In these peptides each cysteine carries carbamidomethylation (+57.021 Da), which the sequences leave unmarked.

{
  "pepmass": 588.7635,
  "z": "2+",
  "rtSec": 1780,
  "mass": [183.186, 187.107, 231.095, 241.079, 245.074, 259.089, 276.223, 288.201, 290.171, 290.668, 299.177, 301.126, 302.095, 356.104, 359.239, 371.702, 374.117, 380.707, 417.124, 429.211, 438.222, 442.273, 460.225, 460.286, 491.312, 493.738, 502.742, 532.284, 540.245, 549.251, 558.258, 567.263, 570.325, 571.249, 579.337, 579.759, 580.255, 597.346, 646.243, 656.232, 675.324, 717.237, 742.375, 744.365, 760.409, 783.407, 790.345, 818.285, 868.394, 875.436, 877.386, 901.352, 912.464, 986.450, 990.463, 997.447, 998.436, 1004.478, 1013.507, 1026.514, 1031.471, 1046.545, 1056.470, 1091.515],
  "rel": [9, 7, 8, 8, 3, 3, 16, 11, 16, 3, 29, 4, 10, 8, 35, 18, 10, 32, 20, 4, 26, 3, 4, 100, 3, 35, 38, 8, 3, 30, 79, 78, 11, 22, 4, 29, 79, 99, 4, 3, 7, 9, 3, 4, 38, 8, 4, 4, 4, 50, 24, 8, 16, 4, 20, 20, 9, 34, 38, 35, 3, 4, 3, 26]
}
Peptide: [Carbamyl]-EEDYHTALR
ID confidence: 0.99
Molecular formula: C49H73N15O19 | Calculated monoisotopic mass: 1175.5207 Da | Precursor mass error: -7.0 ppm | Intensity explained: 57% | Bond coverage: 7 of 8 | Protein's organism: Homo sapiens | Measured neutral mass: 1175.512 Da | Order not shown by the fragments: L8-R9
Peak labels: {"y4": 460.286, "y5": 597.346, "precursor-NH3(2+)": 580.255, "y7": 875.436, "y8(2+)": 502.742, "y6": 760.409, "y8-H2O(2+)": 493.738, "y3": 359.239, "y8": 1004.478, "y6(2+)": 380.707, "y5(2+)": 299.177, "precursor-H2O(2+)": 579.759, "y7(2+)": 438.222, "b3": 417.124, "y6-H2O(2+)": 371.702, "y5-H2O(2+)": 290.171, "y2": 288.201, "b2": 302.095, "b5": 717.237, "y7-H2O(2+)": 429.211, "internal-YH": 301.126, "y5-H2O": 579.337, "b6": 818.285, "y4-H2O": 442.273, "internal-ED": 245.074}

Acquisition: The sample comes from Homo sapiens. Conditions of this sample: strain: BT-474; material: cultured breast cancer cells; extract: full proteome, hydrophilic strong anion exchange fractionation; fraction: 20. The protease here was trypsin. Fragmentation was done with HCD.